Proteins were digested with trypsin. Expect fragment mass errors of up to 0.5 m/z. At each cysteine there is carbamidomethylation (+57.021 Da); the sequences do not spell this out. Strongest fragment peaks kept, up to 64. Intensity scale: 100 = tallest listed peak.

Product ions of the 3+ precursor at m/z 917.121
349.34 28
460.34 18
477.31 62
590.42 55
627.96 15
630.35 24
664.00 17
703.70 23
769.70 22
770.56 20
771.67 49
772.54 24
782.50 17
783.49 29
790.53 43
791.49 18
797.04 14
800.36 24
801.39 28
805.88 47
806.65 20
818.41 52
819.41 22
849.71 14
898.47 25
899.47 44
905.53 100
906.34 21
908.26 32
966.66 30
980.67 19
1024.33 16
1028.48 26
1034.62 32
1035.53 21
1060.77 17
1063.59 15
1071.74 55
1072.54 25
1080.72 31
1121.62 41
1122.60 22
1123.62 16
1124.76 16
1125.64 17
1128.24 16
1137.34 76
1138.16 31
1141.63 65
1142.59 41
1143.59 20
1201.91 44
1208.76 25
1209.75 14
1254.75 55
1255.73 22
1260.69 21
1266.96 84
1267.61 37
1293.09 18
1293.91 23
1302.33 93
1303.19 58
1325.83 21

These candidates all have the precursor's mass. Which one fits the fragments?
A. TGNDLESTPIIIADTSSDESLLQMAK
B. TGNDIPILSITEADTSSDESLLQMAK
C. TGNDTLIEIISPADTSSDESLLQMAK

A
Matching b and y ions: 18 for A, 14 for B and 12 for C.

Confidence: 0.99
Peak identities:
349.34	y3 +MAK
477.31	y4 +Q
590.42	y5 +L
790.53	y7 +SL
1034.62	y9 +DE
1121.62	y10 +S
1208.76	y11 +S
966.66	y18++
1060.77	y20++ +ST
630.35	b6
818.41	b8 +ST
1028.48	b10 +PI
1141.63	b11 +I
1254.75	b12 +I
1325.83	b13 +A
771.67	b15++ +DT
980.67	b19++
1024.33	b20++ +S
1080.72	b21++ +L
1137.34	b22++ +L
1266.96	b24++ +QM
1302.33	b25++ +A
800.36	b8-H2O
801.39	b8-NH3
898.47	b9-NH3
849.71	b17-H2O++
1071.74	b21-H2O++
1128.24	b22-H2O++
460.34	y4-NH3 or y8++
791.49	y7 13C
819.41	b8 13C
1035.53	y9 13C
1122.60	y10 13C
1142.59	b11 13C
1209.75	y11 13C
1255.73	b12 13C